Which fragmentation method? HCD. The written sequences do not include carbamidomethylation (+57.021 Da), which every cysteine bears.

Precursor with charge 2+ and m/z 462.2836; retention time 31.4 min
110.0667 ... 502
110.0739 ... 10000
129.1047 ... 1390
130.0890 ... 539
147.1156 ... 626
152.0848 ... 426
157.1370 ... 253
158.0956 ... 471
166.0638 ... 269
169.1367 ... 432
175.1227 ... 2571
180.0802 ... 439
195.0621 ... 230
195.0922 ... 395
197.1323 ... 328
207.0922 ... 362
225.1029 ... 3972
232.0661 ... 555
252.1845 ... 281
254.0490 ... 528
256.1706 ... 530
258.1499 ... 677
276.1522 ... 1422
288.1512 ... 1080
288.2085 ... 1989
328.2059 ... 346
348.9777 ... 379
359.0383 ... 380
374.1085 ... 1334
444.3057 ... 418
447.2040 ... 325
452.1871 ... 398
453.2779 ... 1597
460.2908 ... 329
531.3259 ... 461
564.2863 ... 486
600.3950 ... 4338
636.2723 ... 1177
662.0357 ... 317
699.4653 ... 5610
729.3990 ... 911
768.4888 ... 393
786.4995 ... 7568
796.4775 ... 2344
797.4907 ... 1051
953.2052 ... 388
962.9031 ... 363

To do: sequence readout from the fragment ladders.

Precursor neutral mass is 922.553 Da (m/z 462.2836, charge state 2+).

Stepping through the y ions from the C-terminus, beginning from water plus a proton (19.018):
y2 288.2085: +269.1907 = a gap, perhaps L/I + R
y3 444.3057: +156.0972 = R
y4 600.3950: +156.0893 = R
y5 699.4653: +99.0703 = V
y6 786.4995: +87.0342 = S
Taking the last y ion from MH+ leaves 137.06 = H

Sequence with mass gaps: HSVRR<269.1907>.

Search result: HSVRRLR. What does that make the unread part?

269.1907 Da is LR, whose residues add up to 269.185.
Its calculated mass is 922.557 Da, and the precursor gives 922.553.

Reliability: 0.95
Interpreted peaks:
imm(H)	110.0739
y2	288.2085
y3	444.3057
p-H2O^2	453.2779
y4	600.3950
y5	699.4653
y6-H2O	768.4888
y6	786.4995